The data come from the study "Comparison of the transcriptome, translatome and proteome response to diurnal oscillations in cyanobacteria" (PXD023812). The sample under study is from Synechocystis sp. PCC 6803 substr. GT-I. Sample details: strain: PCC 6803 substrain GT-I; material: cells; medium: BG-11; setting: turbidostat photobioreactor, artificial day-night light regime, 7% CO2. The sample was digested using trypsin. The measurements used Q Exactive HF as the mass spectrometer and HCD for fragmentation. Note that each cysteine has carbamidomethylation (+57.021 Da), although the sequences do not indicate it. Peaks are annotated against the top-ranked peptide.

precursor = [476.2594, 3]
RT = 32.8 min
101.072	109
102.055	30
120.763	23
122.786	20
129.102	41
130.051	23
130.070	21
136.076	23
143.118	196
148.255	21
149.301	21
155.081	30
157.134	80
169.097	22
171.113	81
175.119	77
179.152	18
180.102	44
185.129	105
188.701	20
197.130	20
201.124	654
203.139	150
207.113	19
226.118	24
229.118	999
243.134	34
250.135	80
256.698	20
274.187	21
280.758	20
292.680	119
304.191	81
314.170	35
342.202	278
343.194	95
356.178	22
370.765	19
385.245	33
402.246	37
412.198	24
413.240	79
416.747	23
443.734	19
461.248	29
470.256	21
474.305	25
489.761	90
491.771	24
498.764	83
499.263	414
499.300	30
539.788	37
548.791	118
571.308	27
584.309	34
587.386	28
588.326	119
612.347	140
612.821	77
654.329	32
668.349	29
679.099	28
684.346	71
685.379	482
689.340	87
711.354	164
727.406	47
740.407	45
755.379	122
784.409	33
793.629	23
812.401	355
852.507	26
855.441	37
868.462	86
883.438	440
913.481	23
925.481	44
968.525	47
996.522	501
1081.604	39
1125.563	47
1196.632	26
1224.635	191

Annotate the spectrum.
203.14 → y2 +LA
913.48 → y10
229.12 → b2 +VE
342.20 → b3 +L
413.24 → b4 +A
571.31 → b6 +TG
727.41 → b7 +R
491.77 → b10++ +PGT
548.79 → b11++ +N
584.31 → b12++ +A
1224.64 → b13 +G
612.82 → b13++
185.13 → y2-H2O
996.52 → y11-H2O
498.76 → y11-H2O++
539.79 → b11-H2O++
201.12 → a2
385.25 → a4
1196.63 → a13
470.26 → precursor-H2O+++
143.12 → int. GL-CO
155.08 → int. PG
171.11 → int. GL
243.13 → int. EL
314.17 → int. ELA
102.06 → E immonium

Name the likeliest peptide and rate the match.
VELATGRPGTNAGLA
Confidence: 0.99